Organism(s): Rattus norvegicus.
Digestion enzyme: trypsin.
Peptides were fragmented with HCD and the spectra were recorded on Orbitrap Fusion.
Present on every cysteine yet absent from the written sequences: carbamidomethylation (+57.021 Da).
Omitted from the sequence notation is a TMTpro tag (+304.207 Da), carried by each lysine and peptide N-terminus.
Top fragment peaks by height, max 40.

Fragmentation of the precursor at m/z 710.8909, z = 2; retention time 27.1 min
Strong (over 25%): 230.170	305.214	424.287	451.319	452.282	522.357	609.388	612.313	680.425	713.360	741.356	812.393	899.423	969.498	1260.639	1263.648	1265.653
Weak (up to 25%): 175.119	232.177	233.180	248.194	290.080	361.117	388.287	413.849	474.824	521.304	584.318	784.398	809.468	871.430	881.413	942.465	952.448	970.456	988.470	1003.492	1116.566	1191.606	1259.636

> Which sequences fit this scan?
{"FCEASAK": "99%"}

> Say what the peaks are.
mz,ion
290.080,internal CE
305.214,whole tag
361.117,internal CEA
424.287,a1
451.319,y1
452.282,b1
522.357,y2
584.318,a2
609.388,y3
612.313,b2
680.425,y4
713.360,a3
741.356,b3
784.398,a4
809.468,y5
812.393,b4
871.430,a5
881.413,b5-H2O
899.423,b5
942.465,a6
952.448,b6-H2O
969.498,y6
970.456,b6

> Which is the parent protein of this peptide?
Ras-related protein Rab-12 (Rab12, P35284), residues 181 to 187 (shared; other genes: 1).

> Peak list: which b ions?
b1, b2, b3, b4, b5 and b6.

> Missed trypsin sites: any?
None.